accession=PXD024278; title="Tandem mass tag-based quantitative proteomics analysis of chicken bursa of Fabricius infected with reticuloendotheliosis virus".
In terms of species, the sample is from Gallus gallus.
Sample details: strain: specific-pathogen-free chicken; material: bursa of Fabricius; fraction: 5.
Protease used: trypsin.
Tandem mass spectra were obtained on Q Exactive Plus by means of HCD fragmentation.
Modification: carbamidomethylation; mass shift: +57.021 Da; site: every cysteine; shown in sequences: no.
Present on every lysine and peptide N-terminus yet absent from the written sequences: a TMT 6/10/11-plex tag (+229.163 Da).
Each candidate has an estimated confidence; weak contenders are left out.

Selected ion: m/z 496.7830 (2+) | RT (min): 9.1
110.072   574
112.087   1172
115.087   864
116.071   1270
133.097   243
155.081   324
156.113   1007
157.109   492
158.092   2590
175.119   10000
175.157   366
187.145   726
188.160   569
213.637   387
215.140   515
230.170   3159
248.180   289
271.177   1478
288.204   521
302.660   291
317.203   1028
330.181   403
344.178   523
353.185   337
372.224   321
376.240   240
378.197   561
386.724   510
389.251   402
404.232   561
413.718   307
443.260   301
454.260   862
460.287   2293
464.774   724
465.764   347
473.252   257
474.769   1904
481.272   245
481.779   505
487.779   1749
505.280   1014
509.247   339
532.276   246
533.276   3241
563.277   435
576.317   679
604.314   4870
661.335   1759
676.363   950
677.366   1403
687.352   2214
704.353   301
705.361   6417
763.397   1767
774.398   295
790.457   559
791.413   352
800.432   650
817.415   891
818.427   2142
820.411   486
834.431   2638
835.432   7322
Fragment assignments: 175.119 = y1 +R | 288.204 = y2 +L | 389.251 = y3 +T | 460.287 = y4 +A | 676.363 = y6 +SE | 317.203 = b1 +S | 404.232 = b2 +S | 533.276 = b3 +E | 604.314 = b4 +A | 705.361 = b5 +T | 157.109 = y1-H2O | 158.092 = y1-NH3 | 271.177 = y2-NH3 | 372.224 = y3-NH3 | 443.260 = y4-NH3 | 687.352 = b5-H2O | 800.432 = b6-H2O | 376.240 = a2 | 505.280 = a3 | 576.317 = a4 | 677.366 = a5 | 487.779 = parent-H2O++ | 187.145 = TL-CO internal | 215.140 = TL internal | 112.087 = R-NH3 immonium | 230.170 = intact tag
Likeliest peptide: SSEATLR
Certainty: 0.99
Next best: none close
Precursor mass error: +1.3 ppm
Explained intensity: 60%
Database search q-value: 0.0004
Protein match: Integrin beta (ITGB4, A0A8V1AQ72)
Position in protein: 1187-1193
Residues the ladder does not order: none